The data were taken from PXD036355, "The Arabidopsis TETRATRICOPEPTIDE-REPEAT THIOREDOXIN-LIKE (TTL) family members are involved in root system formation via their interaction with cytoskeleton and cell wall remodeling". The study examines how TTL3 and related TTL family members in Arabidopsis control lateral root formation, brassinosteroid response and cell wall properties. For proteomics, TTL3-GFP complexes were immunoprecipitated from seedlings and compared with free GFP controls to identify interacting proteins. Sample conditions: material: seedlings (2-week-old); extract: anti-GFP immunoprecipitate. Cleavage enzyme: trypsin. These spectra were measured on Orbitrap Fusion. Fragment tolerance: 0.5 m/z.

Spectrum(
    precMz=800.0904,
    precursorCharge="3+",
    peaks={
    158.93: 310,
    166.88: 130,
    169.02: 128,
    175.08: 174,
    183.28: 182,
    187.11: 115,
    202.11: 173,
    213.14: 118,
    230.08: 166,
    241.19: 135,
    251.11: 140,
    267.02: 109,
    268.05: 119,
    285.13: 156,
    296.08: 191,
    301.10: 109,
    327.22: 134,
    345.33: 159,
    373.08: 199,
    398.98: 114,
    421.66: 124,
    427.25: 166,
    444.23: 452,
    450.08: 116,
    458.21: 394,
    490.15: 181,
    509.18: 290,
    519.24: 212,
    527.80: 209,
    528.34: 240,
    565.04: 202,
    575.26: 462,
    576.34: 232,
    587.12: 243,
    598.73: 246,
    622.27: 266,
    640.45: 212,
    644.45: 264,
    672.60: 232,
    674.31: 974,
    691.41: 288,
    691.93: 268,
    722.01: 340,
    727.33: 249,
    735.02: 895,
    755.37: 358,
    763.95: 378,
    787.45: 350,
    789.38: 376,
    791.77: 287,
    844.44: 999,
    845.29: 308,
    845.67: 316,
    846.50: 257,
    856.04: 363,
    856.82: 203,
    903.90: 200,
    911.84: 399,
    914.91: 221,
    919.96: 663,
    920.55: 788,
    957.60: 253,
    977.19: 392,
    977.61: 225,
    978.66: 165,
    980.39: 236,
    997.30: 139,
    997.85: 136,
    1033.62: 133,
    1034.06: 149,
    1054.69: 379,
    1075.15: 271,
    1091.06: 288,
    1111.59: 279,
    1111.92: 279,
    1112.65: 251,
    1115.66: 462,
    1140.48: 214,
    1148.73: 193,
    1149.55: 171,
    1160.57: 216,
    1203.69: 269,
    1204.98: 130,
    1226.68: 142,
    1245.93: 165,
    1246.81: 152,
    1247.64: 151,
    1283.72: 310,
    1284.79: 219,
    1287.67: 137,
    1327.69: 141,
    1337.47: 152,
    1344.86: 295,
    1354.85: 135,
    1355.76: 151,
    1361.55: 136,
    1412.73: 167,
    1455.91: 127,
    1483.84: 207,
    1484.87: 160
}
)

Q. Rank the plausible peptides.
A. HIKDQPPVEAGDGPIGLVMAPTR
Est. probability: 0.99

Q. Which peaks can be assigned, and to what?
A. 175.08 = y1 | 373.08 = y3 | 444.23 = y4 | 575.26 = y5 | 674.31 = y6 | 787.45 = y7 | 844.44 = y8 | 957.60 = y9 | 1054.69 = y10 | 527.80 = y10++ | 1111.59 = y11 | 1226.68 = y12 | 1283.72 = y13 | 1354.85 = y14 | 1483.84 = y15 | 251.11 = b2 | 622.27 = b5 | 458.21 = b8++ | 1115.66 = b10 | 587.12 = b11++ | 1287.67 = b12 | 644.45 = b12++ | 427.25 = y4-NH3 | 691.41 = a6 | 576.34 = y5 M+1 | 845.29 = y8 M+1 | 1284.79 = y13 M+1 | 1484.87 = y15 M+1

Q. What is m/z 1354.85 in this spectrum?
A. What appears at m/z 1354.85 is y14, namely the last 14 residues (AGDGPIGLVMAPTR), charge 1+.

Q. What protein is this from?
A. DEAD-box ATP-dependent RNA helicase 42 (RH42, Q8H0U8), residues 590 to 612 (shared; other genes: 8).

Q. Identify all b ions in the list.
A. b2, b5, b8, b10, b11 and b12.

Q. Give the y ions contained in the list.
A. y1, y3, y4, y5, y6, y7, y8, y9, y10, y11, y12, y13, y14 and y15.